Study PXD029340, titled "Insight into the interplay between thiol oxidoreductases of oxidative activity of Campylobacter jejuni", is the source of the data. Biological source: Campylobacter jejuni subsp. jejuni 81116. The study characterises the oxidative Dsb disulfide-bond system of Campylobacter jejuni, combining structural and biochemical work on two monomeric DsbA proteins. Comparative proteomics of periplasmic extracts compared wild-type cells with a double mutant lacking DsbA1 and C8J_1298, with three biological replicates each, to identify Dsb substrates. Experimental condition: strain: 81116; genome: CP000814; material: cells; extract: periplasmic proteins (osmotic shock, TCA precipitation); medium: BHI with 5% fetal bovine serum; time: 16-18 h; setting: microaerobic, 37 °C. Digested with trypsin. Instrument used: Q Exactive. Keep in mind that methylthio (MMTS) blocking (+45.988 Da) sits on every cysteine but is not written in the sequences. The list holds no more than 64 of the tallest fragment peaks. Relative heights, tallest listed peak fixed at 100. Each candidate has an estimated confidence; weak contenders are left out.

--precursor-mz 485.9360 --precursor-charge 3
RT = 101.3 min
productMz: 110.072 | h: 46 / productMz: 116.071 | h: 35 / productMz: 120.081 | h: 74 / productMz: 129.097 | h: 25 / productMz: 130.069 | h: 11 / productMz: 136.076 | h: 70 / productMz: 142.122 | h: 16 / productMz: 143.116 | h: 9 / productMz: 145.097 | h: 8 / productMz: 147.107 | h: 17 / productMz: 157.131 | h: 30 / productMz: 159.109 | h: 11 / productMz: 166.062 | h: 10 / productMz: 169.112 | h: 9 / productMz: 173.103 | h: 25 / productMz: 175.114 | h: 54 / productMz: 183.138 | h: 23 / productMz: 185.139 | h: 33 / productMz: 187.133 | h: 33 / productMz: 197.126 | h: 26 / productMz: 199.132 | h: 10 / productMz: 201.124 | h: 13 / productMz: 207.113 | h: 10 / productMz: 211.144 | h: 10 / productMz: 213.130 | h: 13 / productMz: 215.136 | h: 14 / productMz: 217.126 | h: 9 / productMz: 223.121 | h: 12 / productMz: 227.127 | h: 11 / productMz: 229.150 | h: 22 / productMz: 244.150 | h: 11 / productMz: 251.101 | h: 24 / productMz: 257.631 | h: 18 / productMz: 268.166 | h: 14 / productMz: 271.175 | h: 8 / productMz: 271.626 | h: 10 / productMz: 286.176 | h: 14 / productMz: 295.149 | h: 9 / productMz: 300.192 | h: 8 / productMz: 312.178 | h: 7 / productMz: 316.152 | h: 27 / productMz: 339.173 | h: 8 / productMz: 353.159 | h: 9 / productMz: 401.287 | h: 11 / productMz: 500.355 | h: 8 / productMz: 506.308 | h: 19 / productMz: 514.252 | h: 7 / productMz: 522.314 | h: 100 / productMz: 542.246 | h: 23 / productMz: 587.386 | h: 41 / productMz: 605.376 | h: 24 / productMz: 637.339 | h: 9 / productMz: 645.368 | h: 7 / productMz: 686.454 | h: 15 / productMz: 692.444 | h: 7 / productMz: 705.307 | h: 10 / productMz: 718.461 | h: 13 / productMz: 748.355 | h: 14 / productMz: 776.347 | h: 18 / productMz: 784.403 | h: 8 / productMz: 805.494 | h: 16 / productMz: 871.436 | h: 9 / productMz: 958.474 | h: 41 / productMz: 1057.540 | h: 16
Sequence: ITAIVSSFDPLHR, 99%
Molecular formula: C66H106N18O19
Mass error: -1.4 ppm
Bond coverage: 9 of 12
Observed mass: 1454.786 Da
Annotated peaks:
| m/z | ion |
|---|---|
| 522.314 | y4 |
| 120.081 | Imm-F |
| 110.072 | Imm-H |
| 958.474 | y8 |
| 197.126 | b2-H2O |
| 1057.540 | y9 |
| 215.136 | b2 |
| 286.176 | b3 |
| 268.166 | b3-H2O |
| 295.149 | y2-NH3 |
| 637.339 | y5 |
| 871.436 | y7 |
| 300.192 | internal IVS |
| 784.403 | y6 |
| 312.178 | y2 |